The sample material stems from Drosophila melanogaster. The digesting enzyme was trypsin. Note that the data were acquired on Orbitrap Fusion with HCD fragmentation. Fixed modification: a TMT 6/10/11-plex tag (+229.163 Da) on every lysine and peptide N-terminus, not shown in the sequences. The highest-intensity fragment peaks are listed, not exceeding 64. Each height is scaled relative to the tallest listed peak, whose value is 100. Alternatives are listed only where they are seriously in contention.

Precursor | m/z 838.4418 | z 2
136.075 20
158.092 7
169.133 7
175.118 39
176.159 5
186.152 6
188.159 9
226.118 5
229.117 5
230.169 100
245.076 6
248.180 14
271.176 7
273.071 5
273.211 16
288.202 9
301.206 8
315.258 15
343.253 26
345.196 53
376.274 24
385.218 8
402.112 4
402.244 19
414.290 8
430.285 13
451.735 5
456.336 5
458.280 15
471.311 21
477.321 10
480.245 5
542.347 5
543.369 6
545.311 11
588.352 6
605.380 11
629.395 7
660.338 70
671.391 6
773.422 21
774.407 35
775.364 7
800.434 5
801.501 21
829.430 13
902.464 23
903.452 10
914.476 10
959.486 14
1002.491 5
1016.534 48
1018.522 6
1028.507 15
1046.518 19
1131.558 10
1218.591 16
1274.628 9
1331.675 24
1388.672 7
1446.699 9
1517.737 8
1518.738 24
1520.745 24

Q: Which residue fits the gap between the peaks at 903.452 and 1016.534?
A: The separation is 113.082, consistent with leucine or isoleucine (L/I) at residue mass 113.084.

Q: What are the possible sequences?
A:
1. DLSDLEGSVENLR	90%

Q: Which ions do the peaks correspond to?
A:
175.12 y1
288.20 y2
402.24 y3
774.41 y7
903.45 y8
1016.53 y9
1131.56 y10
1218.59 y11
1331.68 y12
345.20 b1
458.28 b2
545.31 b3
660.34 b4
773.42 b5
902.46 b6
959.49 b7
1046.52 b8
1274.63 b10
1388.67 b11
158.09 y1-NH3
271.18 y2-NH3
385.22 y3-NH3
1028.51 b8-H2O
430.29 a2
1018.52 a8
829.43 prec-H2O^2+
229.12 int(DL)
230.17 cleaved tag